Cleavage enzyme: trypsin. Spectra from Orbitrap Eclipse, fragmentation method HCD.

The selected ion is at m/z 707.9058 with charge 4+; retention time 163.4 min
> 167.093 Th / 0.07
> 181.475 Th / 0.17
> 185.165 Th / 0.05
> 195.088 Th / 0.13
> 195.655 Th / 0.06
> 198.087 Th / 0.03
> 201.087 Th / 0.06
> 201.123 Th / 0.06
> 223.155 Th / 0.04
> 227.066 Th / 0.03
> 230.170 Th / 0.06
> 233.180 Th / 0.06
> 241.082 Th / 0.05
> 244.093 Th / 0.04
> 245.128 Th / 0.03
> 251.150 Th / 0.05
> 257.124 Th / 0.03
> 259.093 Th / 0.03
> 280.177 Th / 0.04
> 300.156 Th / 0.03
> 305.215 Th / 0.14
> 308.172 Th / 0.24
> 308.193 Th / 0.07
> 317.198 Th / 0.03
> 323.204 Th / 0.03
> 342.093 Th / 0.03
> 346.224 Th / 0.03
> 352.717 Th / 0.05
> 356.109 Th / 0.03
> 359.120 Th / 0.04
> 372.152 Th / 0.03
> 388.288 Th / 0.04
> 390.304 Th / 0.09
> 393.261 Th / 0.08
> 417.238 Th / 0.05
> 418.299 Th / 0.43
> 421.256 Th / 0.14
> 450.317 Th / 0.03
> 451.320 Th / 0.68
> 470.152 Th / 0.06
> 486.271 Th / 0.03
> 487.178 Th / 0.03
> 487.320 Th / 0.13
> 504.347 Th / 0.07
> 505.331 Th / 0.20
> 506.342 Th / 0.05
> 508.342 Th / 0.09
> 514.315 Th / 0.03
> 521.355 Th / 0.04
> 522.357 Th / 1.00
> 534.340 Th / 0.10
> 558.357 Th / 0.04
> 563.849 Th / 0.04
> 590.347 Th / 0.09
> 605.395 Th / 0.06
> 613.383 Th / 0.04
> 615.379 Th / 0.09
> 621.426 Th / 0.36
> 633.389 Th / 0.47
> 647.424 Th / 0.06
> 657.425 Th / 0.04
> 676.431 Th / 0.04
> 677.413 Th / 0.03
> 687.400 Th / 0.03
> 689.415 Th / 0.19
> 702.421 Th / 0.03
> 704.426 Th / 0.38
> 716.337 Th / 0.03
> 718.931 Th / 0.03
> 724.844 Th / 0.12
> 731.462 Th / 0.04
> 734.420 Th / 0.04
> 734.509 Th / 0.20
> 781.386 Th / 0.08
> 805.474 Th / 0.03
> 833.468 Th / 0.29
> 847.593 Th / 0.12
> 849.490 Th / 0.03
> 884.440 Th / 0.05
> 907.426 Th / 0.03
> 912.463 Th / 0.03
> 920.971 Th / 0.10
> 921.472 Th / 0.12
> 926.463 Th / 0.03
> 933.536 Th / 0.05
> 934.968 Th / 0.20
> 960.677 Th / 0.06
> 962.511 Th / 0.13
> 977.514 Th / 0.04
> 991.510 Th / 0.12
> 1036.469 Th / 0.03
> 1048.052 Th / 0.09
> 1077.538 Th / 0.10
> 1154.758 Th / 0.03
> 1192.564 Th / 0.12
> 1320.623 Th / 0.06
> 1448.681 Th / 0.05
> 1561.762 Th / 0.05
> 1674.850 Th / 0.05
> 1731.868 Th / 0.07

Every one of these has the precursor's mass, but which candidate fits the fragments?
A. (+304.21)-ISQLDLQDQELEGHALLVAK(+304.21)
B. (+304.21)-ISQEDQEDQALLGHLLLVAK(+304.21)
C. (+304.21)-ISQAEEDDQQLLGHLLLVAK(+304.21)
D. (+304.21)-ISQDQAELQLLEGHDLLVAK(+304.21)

Option C: (+304.21)-ISQAEEDDQQLLGHLLLVAK(+304.21). Matching the b and y ions to the spectrum gives 10 for A, 17 for B, 23 for C and 10 for D.

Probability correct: 99%
Peak assignments: 167.093 int(GH-CO) | 195.088 int(GH) | 201.087 int(AE) | 223.155 int(HL-CO) | 241.082 int(EE-H2O) | 244.093 int(DQ) | 251.150 int(HL) | 257.124 int(QQ) | 259.093 int(EE) | 305.215 cleaved tag | 308.172 int(LGH) | 359.120 int(DDQ) | 372.152 int(DQQ) | 390.304 a1 | 418.299 b1 | 421.256 int(LLGH) | 451.320 y1 | 487.178 int(DDQQ) | 487.320 b2-H2O | 504.347 y2-H2O | 505.331 b2 | 522.357 y2 | 605.395 a3 | 615.379 b3-H2O | 621.426 y3 | 633.389 b3 | 676.431 a4 | 687.400 b4-NH3 | 704.426 b4 | 734.509 y4 | 805.474 a5 | 833.468 b5 | 847.593 y5 | 926.463 b14-NH3²⁺ | 934.968 b14²⁺ | 960.677 y6 | 962.511 b6 | 991.510 b15²⁺ | 1048.052 b16²⁺ | 1077.538 b7 | 1154.758 y8 | 1192.564 b8 | 1320.623 b9 | 1448.681 b10 | 1561.762 b11 | 1674.850 b12 | 1731.868 b13